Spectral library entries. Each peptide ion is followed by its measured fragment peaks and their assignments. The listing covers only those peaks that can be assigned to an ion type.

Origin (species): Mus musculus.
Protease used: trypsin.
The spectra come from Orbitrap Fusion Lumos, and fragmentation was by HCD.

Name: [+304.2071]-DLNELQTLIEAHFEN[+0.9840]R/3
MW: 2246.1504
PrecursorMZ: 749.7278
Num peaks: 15
101.071 15 immonium Q
102.055 14 immonium E
110.071 11 immonium H
175.119 26 y1
290.145 19 y2
420.243 19 b1
533.324 19 b2
566.256 37 y4
647.369 53 b3
774.352 24 y6
776.410 100 b4
889.498 48 b5
903.396 44 y7
1016.484 32 y8
1230.609 36 y10
Confidence: 0.99

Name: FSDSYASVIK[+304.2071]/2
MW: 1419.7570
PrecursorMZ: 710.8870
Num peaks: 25
120.081 26 immonium F
136.076 13 immonium Y
203.067 6 internal SD
207.113 10 a2
223.108 7 internal SY-CO
235.108 14 b2
251.103 9 internal SY
272.088 8 internal SDS-H2O
290.099 9 internal SDS
305.215 6 whole tag
322.140 8 a3
332.124 8 b3-H2O
348.119 8 internal DSY-H2O
350.135 8 b3
366.130 4 internal DSY
409.172 4 a4
419.157 12 b4-H2O
437.167 12 b4
451.320 76 y1
564.405 100 y2
663.474 26 y3
750.506 53 y4
803.531 5 y5-H2O
821.543 37 y5
984.604 7 y6
Confidence: 0.99